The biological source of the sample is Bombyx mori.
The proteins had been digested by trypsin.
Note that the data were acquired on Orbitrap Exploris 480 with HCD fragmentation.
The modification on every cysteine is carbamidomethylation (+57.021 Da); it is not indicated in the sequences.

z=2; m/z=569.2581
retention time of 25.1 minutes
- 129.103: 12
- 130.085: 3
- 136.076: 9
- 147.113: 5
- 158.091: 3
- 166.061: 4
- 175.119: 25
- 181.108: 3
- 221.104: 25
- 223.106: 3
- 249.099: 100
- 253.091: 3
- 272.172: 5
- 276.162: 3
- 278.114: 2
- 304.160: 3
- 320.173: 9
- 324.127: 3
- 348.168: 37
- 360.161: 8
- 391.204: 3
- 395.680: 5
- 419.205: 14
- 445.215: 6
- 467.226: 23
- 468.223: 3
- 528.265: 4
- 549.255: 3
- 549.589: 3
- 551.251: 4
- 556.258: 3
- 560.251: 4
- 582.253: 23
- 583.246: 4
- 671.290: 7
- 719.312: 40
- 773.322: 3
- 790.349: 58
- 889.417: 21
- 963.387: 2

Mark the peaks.
175.12 is y1; 304.16 is y2; 467.23 is y3; 582.25 is y4; 719.31 is y5; 360.16 is y5++; 790.35 is y6; 395.68 is y6++; 889.42 is y7; 445.22 is y7++; 249.10 is b2; 348.17 is b3; 419.21 is b4; 671.29 is b6; 158.09 is y1-NH3; 773.32 is y6-NH3; 221.10 is a2; 320.17 is a3; 560.25 is precursor-H2O++; 136.08 is imm. Y

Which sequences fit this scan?
[Gln->pyro-Glu]-QHVAHDYER (99%)

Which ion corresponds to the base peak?
m/z: 249.099 | Ion: b2 | Description: the first 2 residues (QH), charge 1+

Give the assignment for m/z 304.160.
Assignment for m/z 304.160: y2, i.e. the last 2 residues (ER), charge 1+.

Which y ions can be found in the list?
y1, y2, y3, y4, y5, y6 and y7.